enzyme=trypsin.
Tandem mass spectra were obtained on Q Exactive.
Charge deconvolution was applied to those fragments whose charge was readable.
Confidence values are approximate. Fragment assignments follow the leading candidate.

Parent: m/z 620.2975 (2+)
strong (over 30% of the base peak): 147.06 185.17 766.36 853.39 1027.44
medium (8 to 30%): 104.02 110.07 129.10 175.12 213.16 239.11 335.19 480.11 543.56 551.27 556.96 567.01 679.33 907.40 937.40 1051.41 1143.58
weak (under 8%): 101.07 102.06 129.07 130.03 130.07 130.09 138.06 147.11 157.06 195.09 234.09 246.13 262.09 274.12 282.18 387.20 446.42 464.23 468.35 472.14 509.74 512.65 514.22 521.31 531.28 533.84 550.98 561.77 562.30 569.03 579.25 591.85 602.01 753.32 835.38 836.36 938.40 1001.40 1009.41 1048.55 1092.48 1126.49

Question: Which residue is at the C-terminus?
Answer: Lysine (K)

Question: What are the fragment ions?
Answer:
147.11 y1 +K
335.19 y3 +ST
464.23 y4 +E
679.33 y7 +GAS
766.36 y8 +S
853.39 y9 +S
1027.44 y10 +C(+71.04)
514.22 y10²⁺
213.16 b2 +IV
387.20 b3 +C(+71.04)
129.10 y1-H2O
130.09 y1-NH3
835.38 y9-H2O
836.36 y9-NH3
185.17 a2
101.07 internal-GA-CO
129.07 internal-GA
234.09 internal-C(+71.04)S-CO
246.13 internal-VC(+71.04)-CO
262.09 internal-C(+71.04)S
274.12 internal-VC(+71.04)
102.06 immonium E

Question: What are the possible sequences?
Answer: IVC(+71.04)SSGASESTK - 90%

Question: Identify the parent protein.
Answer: Coronin (Tb08.28F14.610, Q57W63), residues 226 to 237.

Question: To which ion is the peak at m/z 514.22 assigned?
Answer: That's y10²⁺ at m/z 514.22, in other words the last 10 residues (CSSGASESTK), charge 2+.